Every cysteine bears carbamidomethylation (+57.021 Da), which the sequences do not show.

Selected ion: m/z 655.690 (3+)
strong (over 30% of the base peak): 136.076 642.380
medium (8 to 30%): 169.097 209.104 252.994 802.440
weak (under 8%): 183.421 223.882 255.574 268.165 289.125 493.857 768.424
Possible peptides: {"KLVTASSDYGTTVPAVVEK": 0.60, "something unlisted": 0.40}
Fragment ions: {"642.380": "y6+", "802.440": "b8+", "169.097": "internal-PA", "268.165": "internal-VPA", "136.076": "Imm-Y"}

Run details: Source species: Nitrososphaera viennensis EN76. Recorded for this sample: strain: EN76; material: cells; treatment: copper limitation (TETA chelator); time: 13 days; extract: TRIzol protein extract. Cleaved with trypsin. The instrument in this experiment was Q Exactive Plus. Multiply charged fragments may be listed at their singly charged m/z, since the data were charge-deconvoluted.